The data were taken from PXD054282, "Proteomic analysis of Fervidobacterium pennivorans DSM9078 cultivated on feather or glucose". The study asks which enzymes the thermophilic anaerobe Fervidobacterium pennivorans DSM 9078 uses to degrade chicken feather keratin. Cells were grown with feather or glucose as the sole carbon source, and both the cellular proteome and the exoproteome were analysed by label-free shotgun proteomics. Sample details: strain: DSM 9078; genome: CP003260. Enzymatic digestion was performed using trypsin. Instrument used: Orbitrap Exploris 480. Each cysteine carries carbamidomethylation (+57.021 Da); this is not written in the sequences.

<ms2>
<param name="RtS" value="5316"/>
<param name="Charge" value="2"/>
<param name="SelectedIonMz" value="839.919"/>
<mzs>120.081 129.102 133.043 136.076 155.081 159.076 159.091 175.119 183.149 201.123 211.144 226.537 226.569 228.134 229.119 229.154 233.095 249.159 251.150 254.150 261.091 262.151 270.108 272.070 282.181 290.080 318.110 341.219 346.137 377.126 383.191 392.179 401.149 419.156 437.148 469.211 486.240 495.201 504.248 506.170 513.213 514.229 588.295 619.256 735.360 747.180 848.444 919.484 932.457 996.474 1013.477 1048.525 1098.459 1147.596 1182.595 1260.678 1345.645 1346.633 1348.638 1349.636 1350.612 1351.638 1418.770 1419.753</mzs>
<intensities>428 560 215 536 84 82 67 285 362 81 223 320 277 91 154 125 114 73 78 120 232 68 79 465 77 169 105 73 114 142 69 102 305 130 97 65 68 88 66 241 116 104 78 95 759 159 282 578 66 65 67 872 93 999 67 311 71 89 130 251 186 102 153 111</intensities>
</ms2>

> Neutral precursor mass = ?
It is 1677.823 Da, since (m/z − 1.00728) × 2 gives that value.

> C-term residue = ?
Arginine [R].

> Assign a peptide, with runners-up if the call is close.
{"MEGTIVEALPNAMFR": "99%"}

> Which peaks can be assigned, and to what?
y10+ (1147.596), y9+ (1048.525), y6+ (735.360), y8+ (919.484), immonium F (120.081), internal LP-CO (183.149), y11+ (1260.678), b4-H2O+ (401.149), y1+ (175.119), y7+ (848.444), b2+ (261.091), internal LP (211.144), internal VE (229.119), b4+ (419.156), a2+ (233.095), b3+ (318.110), b5-H2O+ (514.229), internal GT (159.076), internal VE-CO (201.123), internal ALP (282.181)

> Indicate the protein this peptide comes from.
Translation initiation factor IF-1 (infA, H9UD74), residues 13 to 27.

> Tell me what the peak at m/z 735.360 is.
What appears at m/z 735.360 is y6+, namely the last 6 residues (PNAMFR), charge 1+.

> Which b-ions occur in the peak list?
b2, b3 and b4.